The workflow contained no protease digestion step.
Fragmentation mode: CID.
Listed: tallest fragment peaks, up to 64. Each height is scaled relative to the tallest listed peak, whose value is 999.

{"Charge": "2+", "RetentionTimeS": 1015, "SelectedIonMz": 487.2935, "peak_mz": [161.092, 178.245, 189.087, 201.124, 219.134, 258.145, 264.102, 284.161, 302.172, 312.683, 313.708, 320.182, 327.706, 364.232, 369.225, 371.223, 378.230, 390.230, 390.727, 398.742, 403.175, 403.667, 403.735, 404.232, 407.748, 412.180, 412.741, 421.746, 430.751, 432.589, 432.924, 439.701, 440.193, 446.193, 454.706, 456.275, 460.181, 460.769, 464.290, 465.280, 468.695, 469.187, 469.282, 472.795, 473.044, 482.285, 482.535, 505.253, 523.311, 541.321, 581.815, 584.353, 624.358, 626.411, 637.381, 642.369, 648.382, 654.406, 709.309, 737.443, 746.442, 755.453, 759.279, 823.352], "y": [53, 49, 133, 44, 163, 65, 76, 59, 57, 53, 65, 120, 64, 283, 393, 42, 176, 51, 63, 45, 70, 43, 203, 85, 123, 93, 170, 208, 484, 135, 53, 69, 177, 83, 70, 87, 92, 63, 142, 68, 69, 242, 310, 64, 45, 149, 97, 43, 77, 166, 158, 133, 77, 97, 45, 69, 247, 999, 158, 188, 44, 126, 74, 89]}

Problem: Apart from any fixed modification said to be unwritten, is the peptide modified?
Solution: Modifications to report: none.

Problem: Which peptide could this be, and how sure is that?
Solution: ARNKAITSL
Posterior probability: 0.99

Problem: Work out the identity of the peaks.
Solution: b6 (654.406) | b7-H2O^2+ (369.225) | b8^2+ (421.746) | b7-H2O (737.443) | b7^2+ (378.230) | b8-H2O^2+ (412.741) | b5 (541.321) | y2 (219.134) | b7 (755.453) | y3 (320.182) | a6 (626.411) | b5-H2O (523.311) | b6^2+ (327.706) | y3-H2O (302.172) | b6-NH3 (637.381) | y7 (746.442) | y2-H2O (201.124)
Likely co-fragmented peptide: GRFGSGM(+15.99)NM/2 at m/z 486.70, with y2 (264.102) | b5 (505.253) | b7 (709.309) | y7 (759.279) | b8 (823.352)